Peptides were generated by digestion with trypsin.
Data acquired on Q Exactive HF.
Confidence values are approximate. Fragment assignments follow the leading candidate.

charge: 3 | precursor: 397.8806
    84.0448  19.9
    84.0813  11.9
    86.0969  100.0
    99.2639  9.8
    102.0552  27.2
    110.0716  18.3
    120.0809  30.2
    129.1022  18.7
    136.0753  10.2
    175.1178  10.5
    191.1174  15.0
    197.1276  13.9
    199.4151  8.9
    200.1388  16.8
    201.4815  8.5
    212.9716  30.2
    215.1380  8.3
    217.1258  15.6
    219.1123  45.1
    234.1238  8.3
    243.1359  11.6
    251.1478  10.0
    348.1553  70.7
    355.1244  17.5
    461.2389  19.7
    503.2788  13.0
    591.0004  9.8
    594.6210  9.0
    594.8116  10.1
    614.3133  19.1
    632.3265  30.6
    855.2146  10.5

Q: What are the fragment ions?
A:
- 84.0448: E-H2O immonium
- 84.0813: K-NH3 immonium
- 86.0969: L/I immonium
- 102.0552: E immonium
- 120.0809: F immonium
- 129.1022: y1-H2O+
- 191.1174: a2+
- 219.1123: b2+
- 243.1359: y4-H2O++
- 348.1553: b3+
- 461.2389: b4+
- 503.2788: y4+
- 614.3133: y5-H2O+
- 632.3265: y5+

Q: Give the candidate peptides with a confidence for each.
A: {"FAEIVEENLK": 0.99}